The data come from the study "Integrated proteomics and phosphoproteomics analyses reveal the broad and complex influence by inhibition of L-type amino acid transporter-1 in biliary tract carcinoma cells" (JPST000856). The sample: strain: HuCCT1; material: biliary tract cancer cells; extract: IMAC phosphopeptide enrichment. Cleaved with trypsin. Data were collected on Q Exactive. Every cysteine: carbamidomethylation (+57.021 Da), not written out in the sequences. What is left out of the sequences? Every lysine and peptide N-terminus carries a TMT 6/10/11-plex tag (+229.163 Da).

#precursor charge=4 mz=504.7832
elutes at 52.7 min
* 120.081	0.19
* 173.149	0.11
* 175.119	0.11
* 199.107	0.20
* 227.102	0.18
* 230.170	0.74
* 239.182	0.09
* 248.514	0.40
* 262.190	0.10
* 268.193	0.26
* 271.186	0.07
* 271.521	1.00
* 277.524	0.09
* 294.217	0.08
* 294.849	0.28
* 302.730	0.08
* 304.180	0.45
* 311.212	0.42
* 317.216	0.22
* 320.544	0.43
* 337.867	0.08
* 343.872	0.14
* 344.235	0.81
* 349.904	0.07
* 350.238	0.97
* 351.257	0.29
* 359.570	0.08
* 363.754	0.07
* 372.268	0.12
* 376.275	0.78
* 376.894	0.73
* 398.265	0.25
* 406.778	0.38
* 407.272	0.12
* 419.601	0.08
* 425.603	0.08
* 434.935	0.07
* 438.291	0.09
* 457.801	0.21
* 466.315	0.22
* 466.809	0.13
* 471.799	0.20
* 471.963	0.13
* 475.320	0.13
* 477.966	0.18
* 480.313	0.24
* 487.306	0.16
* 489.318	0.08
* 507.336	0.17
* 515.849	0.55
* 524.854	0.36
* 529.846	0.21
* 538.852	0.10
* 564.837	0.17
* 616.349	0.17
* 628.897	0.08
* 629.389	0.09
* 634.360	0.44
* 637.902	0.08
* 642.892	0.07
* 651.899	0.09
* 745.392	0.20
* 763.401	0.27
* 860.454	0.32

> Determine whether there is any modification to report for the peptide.
Yes, as follows: phosphorylation on S3.

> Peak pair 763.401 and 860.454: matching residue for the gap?
Spacing 97.053 -> proline (P), residue mass 97.053.

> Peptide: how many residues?
The peptide is 10 residues long.

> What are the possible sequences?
{"KRS(+79.97)FVPEEEK": "very high"}

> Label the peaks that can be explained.
F immonium = 120.081, cleaved tag = 230.170, b2(3+) = 248.514, b1(2+) = 294.217, b3(3+) = 304.180, b2-17(2+) = 363.754, b2(2+) = 372.268, y1 = 376.275, b3-98(2+) = 406.778, b4-98(2+) = 480.313, y2-18 = 487.306, b5-98(2+) = 529.846, y3-18 = 616.349, y3 = 634.360, b7-98(2+) = 642.892, y4-18 = 745.392, y4 = 763.401, y5 = 860.454

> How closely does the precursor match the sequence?
From the calculated m/z, 504.7838, an error of -1.2 ppm follows.